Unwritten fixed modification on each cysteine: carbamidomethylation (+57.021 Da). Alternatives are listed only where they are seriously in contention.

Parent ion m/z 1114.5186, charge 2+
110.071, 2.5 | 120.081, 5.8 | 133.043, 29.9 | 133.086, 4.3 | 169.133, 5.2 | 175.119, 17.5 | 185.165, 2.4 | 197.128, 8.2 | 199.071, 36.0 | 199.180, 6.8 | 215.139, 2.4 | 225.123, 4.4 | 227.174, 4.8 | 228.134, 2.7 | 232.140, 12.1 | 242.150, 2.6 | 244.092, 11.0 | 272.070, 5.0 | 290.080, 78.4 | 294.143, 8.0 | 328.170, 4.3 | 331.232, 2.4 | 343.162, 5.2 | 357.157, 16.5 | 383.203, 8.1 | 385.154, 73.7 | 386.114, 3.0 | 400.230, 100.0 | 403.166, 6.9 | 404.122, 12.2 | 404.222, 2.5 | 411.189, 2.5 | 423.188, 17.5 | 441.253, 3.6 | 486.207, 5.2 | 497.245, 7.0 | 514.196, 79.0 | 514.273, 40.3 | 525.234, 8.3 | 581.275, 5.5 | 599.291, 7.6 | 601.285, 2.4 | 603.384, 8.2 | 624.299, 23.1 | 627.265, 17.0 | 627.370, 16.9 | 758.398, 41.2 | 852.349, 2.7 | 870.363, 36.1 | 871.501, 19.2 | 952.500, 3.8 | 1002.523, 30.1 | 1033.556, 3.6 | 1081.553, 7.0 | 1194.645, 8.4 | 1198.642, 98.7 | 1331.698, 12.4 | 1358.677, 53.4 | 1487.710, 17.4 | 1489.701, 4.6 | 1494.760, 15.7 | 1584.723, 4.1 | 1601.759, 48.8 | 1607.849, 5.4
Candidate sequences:
1. [Gln->pyro-Glu]-QICEINECPVMLMLNPAGR	99%
Modified residues: cyclisation to pyroglutamate on the N-terminus | Chemical formula: C93H154N26O29S4 | Cleavages seen: 13 of 18 | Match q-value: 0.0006 | Organism: Spodoptera frugiperda | Observed mass: 2227.023 Da | Stretches of unproven order: Q1-I2, P9-V10, M11-L12, M13-L14, P16-A17
Assignments: y1 (175.119); y2 (232.140); y4 (400.230); y5 (514.273); y7 (758.398); y9 (1002.523); y11 (1198.642); y12 (1358.677); y13 (1487.710); y14 (1601.759); b2 (225.123); b3 (385.154); b4 (514.196); b7 (870.363); y4-17 (383.203); y5-17 (497.245); y14-17 (1584.723); b7-18 (852.349); a2 (197.128); a3 (357.157); internal-IN (228.134); internal-NE (244.092); internal-CE-18 (272.070); internal-CE (290.080); internal-PVM (328.170); internal-NEC-18 (386.114); internal-ICE (403.166); internal-NEC (404.122); internal-PVML (441.253); Imm-C(cam) (133.043)

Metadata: The study covers Spodoptera frugiperda and Trichoplusia ni. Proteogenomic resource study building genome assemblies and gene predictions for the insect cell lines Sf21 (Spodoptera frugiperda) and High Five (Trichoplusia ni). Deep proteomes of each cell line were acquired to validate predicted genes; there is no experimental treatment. Sample details: strain: Sf21; material: cells; extract: tryptic peptides, high pH reversed-phase prefractionated; method: MaxQuant Andromeda peak list, HCD FTMS. Enzyme: trypsin. Where isotope peaks gave a fragment's charge, it was converted to its singly charged m/z.